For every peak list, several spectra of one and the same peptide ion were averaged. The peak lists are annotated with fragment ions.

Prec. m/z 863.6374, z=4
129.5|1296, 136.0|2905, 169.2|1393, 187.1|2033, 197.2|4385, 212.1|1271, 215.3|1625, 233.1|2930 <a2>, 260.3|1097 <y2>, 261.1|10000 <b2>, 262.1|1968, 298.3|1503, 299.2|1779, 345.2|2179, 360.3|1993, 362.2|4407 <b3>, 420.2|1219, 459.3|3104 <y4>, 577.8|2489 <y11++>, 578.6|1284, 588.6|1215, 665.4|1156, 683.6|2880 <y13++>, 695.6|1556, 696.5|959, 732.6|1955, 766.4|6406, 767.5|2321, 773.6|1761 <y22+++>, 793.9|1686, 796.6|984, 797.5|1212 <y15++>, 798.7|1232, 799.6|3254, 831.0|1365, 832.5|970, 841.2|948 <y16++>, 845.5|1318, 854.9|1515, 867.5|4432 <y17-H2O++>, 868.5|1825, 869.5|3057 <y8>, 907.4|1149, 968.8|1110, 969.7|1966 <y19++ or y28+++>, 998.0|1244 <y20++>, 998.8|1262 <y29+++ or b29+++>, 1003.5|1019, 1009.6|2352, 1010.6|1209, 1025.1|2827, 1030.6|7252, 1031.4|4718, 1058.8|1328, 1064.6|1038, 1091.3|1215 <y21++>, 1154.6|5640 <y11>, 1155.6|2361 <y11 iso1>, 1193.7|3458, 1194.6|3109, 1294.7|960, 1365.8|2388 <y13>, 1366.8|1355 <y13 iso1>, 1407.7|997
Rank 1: M[Oxidation]LTPSGPM[Oxidation]GQ[Deamidated]THWGDAASNNPNPSTHSADAQLK - 0.35; alternatively M[Oxidation]LTPSGPM[Oxidation]GQTHWGDAASNN[Deamidated]PNPSTHSADAQLK - 0.20; alternatively M[Oxidation]LTPSGPM[Oxidation]GQTHWGDAASN[Deamidated]NPNPSTHSADAQLK - 0.15; alternatively M[Oxidation]LTPSGPM[Oxidation]GQTHWGDAASNNPN[Deamidated]PSTHSADAQLK - 0.15
The peaks do not settle the modification site.

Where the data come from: Source species: Zea mays. Fragmented by HCD. Fragment masses are of low resolution, good to about 0.5 m/z.